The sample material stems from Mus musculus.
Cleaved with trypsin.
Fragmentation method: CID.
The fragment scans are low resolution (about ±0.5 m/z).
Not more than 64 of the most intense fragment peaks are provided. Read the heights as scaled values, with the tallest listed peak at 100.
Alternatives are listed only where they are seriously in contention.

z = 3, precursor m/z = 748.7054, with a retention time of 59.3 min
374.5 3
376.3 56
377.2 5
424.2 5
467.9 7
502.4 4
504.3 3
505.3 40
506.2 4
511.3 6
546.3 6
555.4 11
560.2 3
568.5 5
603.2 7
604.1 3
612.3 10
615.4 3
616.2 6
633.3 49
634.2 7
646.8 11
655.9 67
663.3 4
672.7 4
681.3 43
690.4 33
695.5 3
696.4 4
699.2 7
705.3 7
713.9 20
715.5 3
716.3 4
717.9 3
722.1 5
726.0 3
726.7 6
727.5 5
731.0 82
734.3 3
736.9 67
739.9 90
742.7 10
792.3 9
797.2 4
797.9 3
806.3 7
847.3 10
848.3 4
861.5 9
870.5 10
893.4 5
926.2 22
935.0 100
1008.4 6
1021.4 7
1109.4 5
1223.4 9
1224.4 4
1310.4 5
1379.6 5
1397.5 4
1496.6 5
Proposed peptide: [TMT6plex]-VGNYETDTNSSVDQEK[TMT6plex] (very high, 99%)
PTMs: a TMT 6/10/11-plex tag on the N-terminus and a TMT 6/10/11-plex tag on K16
Molecular formula: C88[13C]8H152N22[15N]2O37
Calculated monoisotopic mass: 2243.0959 Da
Share of listed intensity explained: 67%
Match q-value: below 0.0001
Protein: EH domain-binding protein 1 (Ehbp1, Q69ZW3)
Position in protein: 578-593
Protein's organism: Mus musculus
Observed mass: 2243.094 Da
Peaks accounted for: 376.3 [y1], 377.2 [y1 iso1], 424.2 [y5++], 467.9 [y6++], 505.3 [y2], 506.2 [y2 iso1], 511.3 [y7++], 546.3 [b8-H2O++], 555.4 [b8++], 568.5 [y8++], 603.2 [b9-H2O++], 612.3 [b9++], 615.4 [y3-H2O], 633.3 [y3], 634.2 [y3 iso1], 646.8 [b10-H2O++], 655.9 [b10++], 663.3 [b4], 690.4 [b11-H2O++], 726.7 [y11++], 739.9 [b12-H2O++], 742.7 [precursor-H2O+++], 792.3 [b5], 806.3 [b13++], 847.3 [y5], 848.3 [y5 iso1], 861.5 [b14-H2O++], 870.5 [b14++], 893.4 [b6], 935.0 [b15++], 1008.4 [b7], 1021.4 [y7], 1109.4 [b8], 1223.4 [b9], 1224.4 [b9 iso1], 1310.4 [b10], 1379.6 [b11-H2O], 1397.5 [b11], 1496.6 [b12]